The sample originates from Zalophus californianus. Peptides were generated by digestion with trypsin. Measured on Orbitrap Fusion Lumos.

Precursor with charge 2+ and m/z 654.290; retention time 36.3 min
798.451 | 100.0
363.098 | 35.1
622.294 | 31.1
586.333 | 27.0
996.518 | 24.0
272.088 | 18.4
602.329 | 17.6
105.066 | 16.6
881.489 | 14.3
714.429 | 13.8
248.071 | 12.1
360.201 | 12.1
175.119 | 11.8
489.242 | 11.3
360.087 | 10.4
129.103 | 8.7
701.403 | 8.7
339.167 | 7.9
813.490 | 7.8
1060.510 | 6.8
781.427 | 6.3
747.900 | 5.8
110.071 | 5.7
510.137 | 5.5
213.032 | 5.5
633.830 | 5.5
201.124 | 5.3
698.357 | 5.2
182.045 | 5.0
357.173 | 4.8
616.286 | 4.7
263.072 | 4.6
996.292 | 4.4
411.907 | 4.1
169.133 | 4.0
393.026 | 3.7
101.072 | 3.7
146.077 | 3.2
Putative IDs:
* SC(cam)DM(ox)PVLENAR (99%)
Modifications: carbamidomethylation on C2 and oxidation on M4; Calculated monoisotopic mass: 1306.5646 Da; Matched intensity: 62%; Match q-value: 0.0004; Protein's organism: Zalophus californianus; Precursor neutral mass: 1306.565 Da; Residues the ladder does not order: S1-C2, N9-A10
Peak assignments:
798.451 | 100.0 y7
363.098 | 35.1 b3
622.294 | 31.1 prec-CH4SO++
586.333 | 27.0 unassigned
996.518 | 24.0 y9-CH4SO
272.088 | 18.4 unassigned
602.329 | 17.6 y5
105.066 | 16.6 unassigned
881.489 | 14.3 y8-CH4SO
714.429 | 13.8 unassigned
248.071 | 12.1 b2
360.201 | 12.1 y3
175.119 | 11.8 y1
489.242 | 11.3 y4
360.087 | 10.4 unassigned
129.103 | 8.7 unassigned
701.403 | 8.7 y6
339.167 | 7.9 unassigned
813.490 | 7.8 unassigned
1060.510 | 6.8 y9
781.427 | 6.3 y7-NH3
747.900 | 5.8 unassigned
110.071 | 5.7 unassigned
510.137 | 5.5 b4
213.032 | 5.5 unassigned
633.830 | 5.5 unassigned
201.124 | 5.3 unassigned
698.357 | 5.2 unassigned
182.045 | 5.0 unassigned
357.173 | 4.8 unassigned
616.286 | 4.7 unassigned
263.072 | 4.6 int DM(ox)
996.292 | 4.4 unassigned
411.907 | 4.1 unassigned
169.133 | 4.0 unassigned
393.026 | 3.7 unassigned
101.072 | 3.7 unassigned
146.077 | 3.2 unassigned